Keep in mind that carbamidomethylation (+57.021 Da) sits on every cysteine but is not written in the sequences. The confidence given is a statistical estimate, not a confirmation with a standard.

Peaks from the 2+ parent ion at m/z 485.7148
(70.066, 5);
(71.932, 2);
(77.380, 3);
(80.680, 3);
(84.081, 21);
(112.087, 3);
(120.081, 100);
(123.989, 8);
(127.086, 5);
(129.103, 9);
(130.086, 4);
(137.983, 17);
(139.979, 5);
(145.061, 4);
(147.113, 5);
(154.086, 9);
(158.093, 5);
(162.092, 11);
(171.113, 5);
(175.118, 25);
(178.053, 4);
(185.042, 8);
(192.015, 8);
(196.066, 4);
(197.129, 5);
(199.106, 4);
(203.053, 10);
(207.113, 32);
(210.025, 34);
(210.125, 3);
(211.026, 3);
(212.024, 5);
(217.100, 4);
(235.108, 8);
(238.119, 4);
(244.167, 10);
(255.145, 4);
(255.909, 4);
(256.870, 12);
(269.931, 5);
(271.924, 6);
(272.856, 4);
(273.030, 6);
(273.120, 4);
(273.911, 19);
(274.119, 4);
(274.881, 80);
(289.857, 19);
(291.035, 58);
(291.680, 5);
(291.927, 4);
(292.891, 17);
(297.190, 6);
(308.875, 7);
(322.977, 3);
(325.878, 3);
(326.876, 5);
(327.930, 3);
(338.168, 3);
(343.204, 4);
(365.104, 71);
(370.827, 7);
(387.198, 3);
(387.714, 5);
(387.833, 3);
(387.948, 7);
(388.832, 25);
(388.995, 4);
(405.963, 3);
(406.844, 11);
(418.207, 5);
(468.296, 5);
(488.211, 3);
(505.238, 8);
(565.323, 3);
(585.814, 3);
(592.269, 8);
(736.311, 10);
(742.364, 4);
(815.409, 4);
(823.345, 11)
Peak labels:
ion	m/z
y1 +R	175.118
y4 +GAD	418.207
y5 +S	505.238
y6 +S	592.269
y8 +GS	736.311
y9 +S	823.345
b2 +FS	235.108
y1-NH3	158.093
y2-NH3	273.120
y5-NH3	488.211
b2-H2O	217.100
b3-H2O	274.119
a2	207.113
imm. R-NH3	112.087
imm. F	120.081
Proposed peptides:
#1 FSGSSSGADR [99%]
Modified residues: none | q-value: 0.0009 | Source protein: Immunoglobulin lambda variable 3 (Iglv3, A0A0B4J1K5) | Neutral mass: 969.415 Da

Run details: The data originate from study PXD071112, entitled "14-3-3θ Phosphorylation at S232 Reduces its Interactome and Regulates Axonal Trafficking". The material is from Mus musculus. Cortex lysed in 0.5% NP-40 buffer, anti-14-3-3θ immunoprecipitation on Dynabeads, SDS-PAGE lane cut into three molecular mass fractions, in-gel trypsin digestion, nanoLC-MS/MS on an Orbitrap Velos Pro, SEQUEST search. Recorded for this sample: material: cerebral cortex; genotype: 14-3-3θ S232D knock-in; sex: male; time: 3 months of age; extract: anti-14-3-3θ immunoprecipitation. Digestion was done with trypsin. Run on LTQ Orbitrap Velos, fragmented with HCD.